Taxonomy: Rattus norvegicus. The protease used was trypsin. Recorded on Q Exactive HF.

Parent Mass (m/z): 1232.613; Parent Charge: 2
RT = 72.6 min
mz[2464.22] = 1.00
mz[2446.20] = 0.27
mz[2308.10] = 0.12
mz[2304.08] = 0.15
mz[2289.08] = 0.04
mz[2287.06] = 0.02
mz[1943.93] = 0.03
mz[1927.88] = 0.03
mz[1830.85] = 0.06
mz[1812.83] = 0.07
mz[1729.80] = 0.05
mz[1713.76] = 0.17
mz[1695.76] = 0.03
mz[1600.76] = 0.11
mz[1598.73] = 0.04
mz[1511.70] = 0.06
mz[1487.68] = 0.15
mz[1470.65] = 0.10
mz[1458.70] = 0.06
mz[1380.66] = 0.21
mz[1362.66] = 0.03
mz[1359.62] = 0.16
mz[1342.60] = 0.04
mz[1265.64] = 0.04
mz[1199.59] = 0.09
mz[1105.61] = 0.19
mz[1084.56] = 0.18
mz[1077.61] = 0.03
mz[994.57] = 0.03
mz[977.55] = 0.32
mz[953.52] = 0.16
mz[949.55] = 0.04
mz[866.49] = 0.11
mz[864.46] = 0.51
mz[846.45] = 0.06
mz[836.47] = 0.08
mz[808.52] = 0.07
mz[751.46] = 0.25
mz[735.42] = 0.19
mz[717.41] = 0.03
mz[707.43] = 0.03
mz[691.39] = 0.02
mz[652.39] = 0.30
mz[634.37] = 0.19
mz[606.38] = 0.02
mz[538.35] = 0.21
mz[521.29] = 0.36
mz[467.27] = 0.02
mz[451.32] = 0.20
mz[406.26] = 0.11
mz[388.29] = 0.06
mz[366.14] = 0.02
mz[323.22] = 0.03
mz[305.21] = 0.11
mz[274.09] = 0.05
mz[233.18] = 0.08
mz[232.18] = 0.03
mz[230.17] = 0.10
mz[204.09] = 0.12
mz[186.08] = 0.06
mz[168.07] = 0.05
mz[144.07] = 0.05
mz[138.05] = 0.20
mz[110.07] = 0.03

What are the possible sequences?
(+304.21)-TDLTEIQC(+57.02)DMSDVNSK(+304.21) (secure, 99%)

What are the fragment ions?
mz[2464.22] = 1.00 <p+>
mz[2446.20] = 0.27 <none>
mz[2308.10] = 0.12 <none>
mz[2304.08] = 0.15 <none>
mz[2289.08] = 0.04 <none>
mz[2287.06] = 0.02 <none>
mz[1943.93] = 0.03 <y(14)+>
mz[1927.88] = 0.03 <none>
mz[1830.85] = 0.06 <y(13)+>
mz[1812.83] = 0.07 <b(13)+>
mz[1729.80] = 0.05 <y(12)+>
mz[1713.76] = 0.17 <b(12)+>
mz[1695.76] = 0.03 <b(12)-H2O+>
mz[1600.76] = 0.11 <y(11)+>
mz[1598.73] = 0.04 <b(11)+>
mz[1511.70] = 0.06 <b(10)+>
mz[1487.68] = 0.15 <y(10)+>
mz[1470.65] = 0.10 <y(10)-NH3+>
mz[1458.70] = 0.06 <none>
mz[1380.66] = 0.21 <b(9)+>
mz[1362.66] = 0.03 <b(9)-H2O+>
mz[1359.62] = 0.16 <y(9)+>
mz[1342.60] = 0.04 <y(9)-NH3+>
mz[1265.64] = 0.04 <b(8)+>
mz[1199.59] = 0.09 <y(8)+>
mz[1105.61] = 0.19 <b(7)+>
mz[1084.56] = 0.18 <y(7)+>
mz[1077.61] = 0.03 <a(7)+>
mz[994.57] = 0.03 <none>
mz[977.55] = 0.32 <b(6)+>
mz[953.52] = 0.16 <y(6)+>
mz[949.55] = 0.04 <a(6)+>
mz[866.49] = 0.11 <y(5)+>
mz[864.46] = 0.51 <b(5)+>
mz[846.45] = 0.06 <b(5)-H2O+>
mz[836.47] = 0.08 <a(5)+>
mz[808.52] = 0.07 <none>
mz[751.46] = 0.25 <y(4)+>
mz[735.42] = 0.19 <b(4)+>
mz[717.41] = 0.03 <b(4)-H2O+>
mz[707.43] = 0.03 <a(4)+>
mz[691.39] = 0.02 <none>
mz[652.39] = 0.30 <y(3)+>
mz[634.37] = 0.19 <b(3)+>
mz[606.38] = 0.02 <a(3)+>
mz[538.35] = 0.21 <y(2)+>
mz[521.29] = 0.36 <b(2)+>
mz[467.27] = 0.02 <none>
mz[451.32] = 0.20 <y(1)+>
mz[406.26] = 0.11 <b(1)+>
mz[388.29] = 0.06 <none>
mz[366.14] = 0.02 <none>
mz[323.22] = 0.03 <none>
mz[305.21] = 0.11 <intact tag>
mz[274.09] = 0.05 <none>
mz[233.18] = 0.08 <none>
mz[232.18] = 0.03 <none>
mz[230.17] = 0.10 <none>
mz[204.09] = 0.12 <none>
mz[186.08] = 0.06 <none>
mz[168.07] = 0.05 <none>
mz[144.07] = 0.05 <none>
mz[138.05] = 0.20 <none>
mz[110.07] = 0.03 <none>